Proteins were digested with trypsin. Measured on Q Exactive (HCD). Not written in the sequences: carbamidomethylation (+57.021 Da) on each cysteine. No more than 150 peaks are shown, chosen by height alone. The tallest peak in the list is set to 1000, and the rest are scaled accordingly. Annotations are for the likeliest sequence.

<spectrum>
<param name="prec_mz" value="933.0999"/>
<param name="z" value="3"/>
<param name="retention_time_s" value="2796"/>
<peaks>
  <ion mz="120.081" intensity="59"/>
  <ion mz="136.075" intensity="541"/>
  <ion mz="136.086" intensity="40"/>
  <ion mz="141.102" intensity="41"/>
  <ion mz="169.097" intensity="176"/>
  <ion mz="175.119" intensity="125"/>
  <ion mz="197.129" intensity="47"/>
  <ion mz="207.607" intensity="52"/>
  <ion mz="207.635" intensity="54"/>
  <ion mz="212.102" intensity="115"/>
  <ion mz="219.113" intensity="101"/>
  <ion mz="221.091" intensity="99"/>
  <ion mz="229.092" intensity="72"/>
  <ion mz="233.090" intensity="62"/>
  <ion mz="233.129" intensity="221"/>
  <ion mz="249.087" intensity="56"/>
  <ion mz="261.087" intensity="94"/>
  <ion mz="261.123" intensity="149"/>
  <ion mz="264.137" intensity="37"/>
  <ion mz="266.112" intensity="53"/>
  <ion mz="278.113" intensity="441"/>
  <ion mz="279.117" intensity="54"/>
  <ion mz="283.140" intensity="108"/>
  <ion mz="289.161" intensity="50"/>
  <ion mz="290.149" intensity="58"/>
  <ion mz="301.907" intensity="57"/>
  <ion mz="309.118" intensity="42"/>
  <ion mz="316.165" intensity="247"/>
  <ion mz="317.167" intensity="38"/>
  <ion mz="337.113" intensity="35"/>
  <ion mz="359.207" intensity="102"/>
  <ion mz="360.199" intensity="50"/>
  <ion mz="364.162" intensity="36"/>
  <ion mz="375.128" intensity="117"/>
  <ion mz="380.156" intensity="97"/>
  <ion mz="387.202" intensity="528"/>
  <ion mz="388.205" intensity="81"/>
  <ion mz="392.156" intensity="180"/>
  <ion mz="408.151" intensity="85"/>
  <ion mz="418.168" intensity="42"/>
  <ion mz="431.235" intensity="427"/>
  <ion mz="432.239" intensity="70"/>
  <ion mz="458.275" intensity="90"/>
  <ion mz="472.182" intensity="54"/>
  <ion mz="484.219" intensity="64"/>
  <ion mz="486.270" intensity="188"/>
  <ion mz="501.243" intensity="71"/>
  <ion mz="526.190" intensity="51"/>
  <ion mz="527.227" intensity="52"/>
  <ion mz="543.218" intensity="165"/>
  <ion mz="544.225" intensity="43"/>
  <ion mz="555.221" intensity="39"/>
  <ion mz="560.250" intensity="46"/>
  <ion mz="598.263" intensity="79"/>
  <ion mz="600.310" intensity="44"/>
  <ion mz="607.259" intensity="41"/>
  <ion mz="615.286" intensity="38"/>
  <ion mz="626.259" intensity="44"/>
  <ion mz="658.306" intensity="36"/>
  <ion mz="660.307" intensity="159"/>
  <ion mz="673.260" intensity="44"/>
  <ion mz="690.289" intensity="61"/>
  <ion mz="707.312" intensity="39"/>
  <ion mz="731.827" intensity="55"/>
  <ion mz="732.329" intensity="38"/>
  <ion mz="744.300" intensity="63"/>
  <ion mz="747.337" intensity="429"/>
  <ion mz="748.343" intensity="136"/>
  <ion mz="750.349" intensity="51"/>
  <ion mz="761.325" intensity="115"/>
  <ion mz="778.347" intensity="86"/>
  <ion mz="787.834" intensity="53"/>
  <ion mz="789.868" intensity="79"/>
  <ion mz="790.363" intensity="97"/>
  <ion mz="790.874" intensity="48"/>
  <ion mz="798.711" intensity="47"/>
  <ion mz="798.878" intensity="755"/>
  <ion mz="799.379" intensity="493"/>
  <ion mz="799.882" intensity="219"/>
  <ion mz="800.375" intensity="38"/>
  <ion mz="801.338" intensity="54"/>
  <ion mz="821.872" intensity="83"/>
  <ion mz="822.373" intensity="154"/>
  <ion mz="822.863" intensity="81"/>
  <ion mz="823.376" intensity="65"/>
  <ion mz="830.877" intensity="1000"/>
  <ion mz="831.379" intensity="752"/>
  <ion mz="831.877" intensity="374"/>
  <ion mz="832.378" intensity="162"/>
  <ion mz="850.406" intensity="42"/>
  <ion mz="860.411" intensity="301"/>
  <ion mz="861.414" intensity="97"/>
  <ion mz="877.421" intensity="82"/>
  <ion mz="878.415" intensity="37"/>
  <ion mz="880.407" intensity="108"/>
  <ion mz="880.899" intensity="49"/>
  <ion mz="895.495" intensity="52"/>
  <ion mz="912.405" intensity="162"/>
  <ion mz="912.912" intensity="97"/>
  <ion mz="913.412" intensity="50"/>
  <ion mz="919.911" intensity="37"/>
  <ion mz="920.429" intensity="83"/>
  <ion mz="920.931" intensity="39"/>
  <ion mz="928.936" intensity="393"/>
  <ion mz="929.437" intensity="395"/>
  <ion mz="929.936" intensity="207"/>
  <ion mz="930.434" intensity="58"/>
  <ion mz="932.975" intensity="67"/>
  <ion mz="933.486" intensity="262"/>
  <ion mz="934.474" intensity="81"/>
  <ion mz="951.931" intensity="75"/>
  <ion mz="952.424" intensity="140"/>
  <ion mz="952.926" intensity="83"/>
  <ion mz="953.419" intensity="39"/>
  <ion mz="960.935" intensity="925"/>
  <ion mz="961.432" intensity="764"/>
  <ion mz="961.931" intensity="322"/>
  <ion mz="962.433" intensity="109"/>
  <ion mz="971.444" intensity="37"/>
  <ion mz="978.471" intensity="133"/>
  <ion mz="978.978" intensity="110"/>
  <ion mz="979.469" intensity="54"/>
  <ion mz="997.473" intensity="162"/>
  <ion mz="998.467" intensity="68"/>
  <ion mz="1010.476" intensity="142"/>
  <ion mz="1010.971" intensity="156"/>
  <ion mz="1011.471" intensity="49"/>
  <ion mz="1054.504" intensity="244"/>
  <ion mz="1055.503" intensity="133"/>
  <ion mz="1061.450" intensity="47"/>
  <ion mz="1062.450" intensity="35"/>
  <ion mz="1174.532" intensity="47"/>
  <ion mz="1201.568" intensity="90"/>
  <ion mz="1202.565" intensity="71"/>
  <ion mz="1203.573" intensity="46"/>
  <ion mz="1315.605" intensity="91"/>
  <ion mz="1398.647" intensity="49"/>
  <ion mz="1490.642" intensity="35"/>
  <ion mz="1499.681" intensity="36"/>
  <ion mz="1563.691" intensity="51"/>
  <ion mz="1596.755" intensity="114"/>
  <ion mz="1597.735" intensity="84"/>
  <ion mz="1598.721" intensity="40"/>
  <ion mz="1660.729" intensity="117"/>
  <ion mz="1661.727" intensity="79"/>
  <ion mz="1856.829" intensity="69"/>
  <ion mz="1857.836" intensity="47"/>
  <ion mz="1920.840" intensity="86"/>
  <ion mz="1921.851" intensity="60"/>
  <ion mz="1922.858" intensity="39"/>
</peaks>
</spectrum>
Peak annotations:
175.119	y1
289.161	y2
360.199	y3
431.235	y4
660.307	y7
747.337	y8
860.411	y9
997.473	y10
1054.504	y11
1201.568	y12
1315.605	y13
658.306	y13^2
731.827	y14^2
1563.691	y15
1660.729	y16
830.877	y16^2
912.405	y17^2
1920.840	y18
960.935	y18^2
1010.476	y19^2
278.113	b2
392.156	b3
560.250	b5
707.312	b6
778.347	b7
877.421	b8
207.607	y4-17^2
1398.647	y14-64
1596.755	y16-64
798.878	y16-64^2
821.872	y16-18^2
822.373	y16-17^2
880.407	y17-64^2
928.936	y18-64^2
951.931	y18-18^2
952.424	y18-17^2
978.471	y19-64^2
261.087	b2-17
375.128	b3-17
472.182	b4-17
543.218	b5-17
690.289	b6-17
761.325	b7-17
364.162	a3
141.102	internal PA-28
169.097	internal PA
197.129	internal VP
212.102	internal NP
219.113	internal AF
229.092	internal NN
233.129	internal PY-28
261.123	internal PY
283.140	internal NPA
290.149	internal AFA
316.165	internal PAF
387.202	internal PAFA
486.270	internal PAFAV
120.081	imm(F)
136.075	imm(Y)
279.117	b2 isotope
317.167	internal PAF isotope
388.205	internal PAFA isotope
432.239	y4 isotope
544.225	b5-17 isotope
732.329	y14^2 isotope
748.343	y8 isotope
799.379	y16-64^2 isotope
799.882	y16-64^2 2nd isotope
831.379	y16^2 isotope
831.877	y16^2 2nd isotope
832.378	y16^2 3rd isotope
861.414	y9 isotope
912.912	y17^2 isotope
913.412	y17^2 2nd isotope
929.437	y18-64^2 isotope
929.936	y18-64^2 2nd isotope
930.434	y18-64^2 3rd isotope
952.926	y18-17^2 isotope
953.419	y18-17^2 2nd isotope
961.432	y18^2 isotope
961.931	y18^2 2nd isotope
962.433	y18^2 3rd isotope
978.978	y19-64^2 isotope
1010.971	y19^2 isotope
1011.471	y19^2 2nd isotope
1055.503	y11 isotope
1202.565	y12 isotope
1203.573	y12 2nd isotope
1661.727	y16 isotope
1921.851	y18 isotope
1922.858	y18 2nd isotope
Top hit: YNNPAFAVPYPTM(+15.99)NFGHISGGDAANR (very strong, 99%)
Modified residues: oxidation on M13; Molecular formula: C124H177N35O38S; Calculated monoisotopic mass: 2796.2714 Da; Bonds covered: 21 of 25; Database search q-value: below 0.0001; Precursor neutral mass: 2796.278 Da